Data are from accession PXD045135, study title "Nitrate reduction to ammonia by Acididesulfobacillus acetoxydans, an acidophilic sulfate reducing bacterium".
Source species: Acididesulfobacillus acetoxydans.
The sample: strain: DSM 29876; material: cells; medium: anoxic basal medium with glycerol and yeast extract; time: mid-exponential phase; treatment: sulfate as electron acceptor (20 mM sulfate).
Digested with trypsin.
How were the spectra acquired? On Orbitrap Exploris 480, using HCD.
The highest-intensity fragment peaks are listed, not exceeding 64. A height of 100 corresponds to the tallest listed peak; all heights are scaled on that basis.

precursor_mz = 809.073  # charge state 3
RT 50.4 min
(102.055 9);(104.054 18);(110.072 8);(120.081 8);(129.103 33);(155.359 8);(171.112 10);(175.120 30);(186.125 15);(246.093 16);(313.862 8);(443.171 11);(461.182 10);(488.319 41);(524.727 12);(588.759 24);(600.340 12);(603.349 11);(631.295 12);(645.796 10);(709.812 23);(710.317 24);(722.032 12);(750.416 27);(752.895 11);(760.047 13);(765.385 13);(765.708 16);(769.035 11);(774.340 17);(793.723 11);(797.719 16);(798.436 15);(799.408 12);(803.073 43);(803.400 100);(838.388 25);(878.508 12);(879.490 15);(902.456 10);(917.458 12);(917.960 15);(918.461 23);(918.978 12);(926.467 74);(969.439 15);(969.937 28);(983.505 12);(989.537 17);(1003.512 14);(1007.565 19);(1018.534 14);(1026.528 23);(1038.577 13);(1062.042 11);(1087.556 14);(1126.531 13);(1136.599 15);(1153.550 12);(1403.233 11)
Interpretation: MNQSLPPLEQLEEKFDSLLR, carrying a potassium ion in place of a proton (+37.956 Da) at an undetermined site (fairly high)
Protein: Nicotinate-nucleotide--dimethylbenzimidazole phosphoribosyltransferase (cobT, A0A8S0XBY8)
Taxon: Acididesulfobacillus acetoxydans
Ion assignments: {"immonium E": 102.06, "immonium M": 104.05, "immonium F": 120.08, "y_1": 175.12, "b_2": 246.09, "b_4-H2O": 443.17, "b_4": 461.18, "y_4": 488.32, "y_5": 603.35, "y_6": 750.42, "y_19³⁺": 765.39, "prec-H2O³⁺": 803.07, "prec-NH3³⁺": 803.40, "b_14²⁺": 838.39, "y_7": 878.51, "y_15-H2O²⁺": 917.46, "y_15-NH3²⁺": 917.96, "y_15-NH3²⁺ iso1": 918.46, "y_15²⁺": 926.47, "b_16²⁺": 969.44, "b_16²⁺ iso1": 969.94, "y_8-H2O": 989.54, "y_8": 1007.57, "y_17²⁺": 1026.53, "y_9": 1136.60}